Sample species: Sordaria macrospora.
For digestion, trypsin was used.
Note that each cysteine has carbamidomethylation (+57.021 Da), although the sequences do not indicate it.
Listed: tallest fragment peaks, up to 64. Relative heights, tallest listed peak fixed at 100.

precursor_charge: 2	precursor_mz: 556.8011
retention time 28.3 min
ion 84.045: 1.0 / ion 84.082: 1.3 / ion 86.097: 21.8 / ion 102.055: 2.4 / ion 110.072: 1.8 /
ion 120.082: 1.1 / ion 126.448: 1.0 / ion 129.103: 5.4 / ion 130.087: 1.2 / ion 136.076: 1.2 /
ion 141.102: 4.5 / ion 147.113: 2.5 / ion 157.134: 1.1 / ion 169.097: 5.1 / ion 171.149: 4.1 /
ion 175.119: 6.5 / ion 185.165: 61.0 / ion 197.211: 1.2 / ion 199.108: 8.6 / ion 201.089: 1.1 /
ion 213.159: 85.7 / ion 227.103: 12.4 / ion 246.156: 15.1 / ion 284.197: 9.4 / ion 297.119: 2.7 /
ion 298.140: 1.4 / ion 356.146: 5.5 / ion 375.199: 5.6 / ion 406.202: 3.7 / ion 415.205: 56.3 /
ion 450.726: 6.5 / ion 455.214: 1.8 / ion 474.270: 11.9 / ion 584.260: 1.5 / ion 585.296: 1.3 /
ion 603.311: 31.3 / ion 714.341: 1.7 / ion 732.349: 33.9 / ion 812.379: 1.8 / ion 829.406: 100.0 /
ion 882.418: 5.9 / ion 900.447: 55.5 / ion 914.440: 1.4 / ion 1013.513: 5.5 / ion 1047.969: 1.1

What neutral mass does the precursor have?
Result 1111.588 Da; calc: (m/z − 1.00728) × 2.

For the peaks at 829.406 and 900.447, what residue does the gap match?
A residue mass of 71.037, that of alanine (A), matches the observed gap of 71.041.

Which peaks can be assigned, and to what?
175.119 [y1 +R], 246.156 [y2 +A], 375.199 [y3 +E], 474.270 [y4 +V], 603.311 [y5 +E], 732.349 [y6 +E], 829.406 [y7 +P], 415.205 [y7(2+)], 900.447 [y8 +A], 450.726 [y8(2+)], 213.159 [b2 +VL], 284.197 [b3 +A], 585.296 [y5-18], 714.341 [y6-18], 812.379 [y7-17], 406.202 [y7-18(2+)], 185.165 [a2], 141.102 [internal AP-28], 169.097 [internal AP], 199.108 [internal PE-28], 201.089 [internal EA], 227.103 [internal PE], 298.140 [internal APE], 356.146 [internal PEE], 455.214 [internal PEEV], 584.260 [internal PEEVE], 84.045 [imm. E-18], 86.097 [imm. L/I], 102.055 [imm. E]

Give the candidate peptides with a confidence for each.
* VLAPEEVEAR (0.99)

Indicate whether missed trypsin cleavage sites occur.
None present.

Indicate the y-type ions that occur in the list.
y1, y2, y3, y4, y5, y6, y7 and y8.

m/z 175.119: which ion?
m/z 175.119 is y1: the last residue (R), charge 1+.